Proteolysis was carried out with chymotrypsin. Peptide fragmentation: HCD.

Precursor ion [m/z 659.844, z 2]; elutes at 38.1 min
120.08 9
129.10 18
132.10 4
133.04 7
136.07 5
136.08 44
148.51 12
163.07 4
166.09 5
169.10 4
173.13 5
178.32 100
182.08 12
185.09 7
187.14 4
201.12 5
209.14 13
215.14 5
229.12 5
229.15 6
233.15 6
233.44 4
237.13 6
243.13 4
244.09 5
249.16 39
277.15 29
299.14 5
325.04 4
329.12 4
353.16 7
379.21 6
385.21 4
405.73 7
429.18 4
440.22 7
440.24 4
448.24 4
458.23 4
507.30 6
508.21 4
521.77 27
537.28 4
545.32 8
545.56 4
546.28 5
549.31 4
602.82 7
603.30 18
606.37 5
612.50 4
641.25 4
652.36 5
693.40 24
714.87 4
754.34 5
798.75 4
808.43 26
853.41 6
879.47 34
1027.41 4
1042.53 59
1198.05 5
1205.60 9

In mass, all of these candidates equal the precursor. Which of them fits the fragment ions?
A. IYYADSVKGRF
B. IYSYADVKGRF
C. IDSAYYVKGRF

Choose A, IYYADSVKGRF.

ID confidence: almost certain, 99%
Fragment assignments:
120.08: imm F
136.08: imm Y
166.09: y1
249.16: a2
277.15: b2
379.21: y3
440.22: b3
440.24: y8++
507.30: y4
521.77: y9++
603.30: y10++
606.37: y5
693.40: y6
808.43: y7
879.47: y8
1042.53: y9
1205.60: y10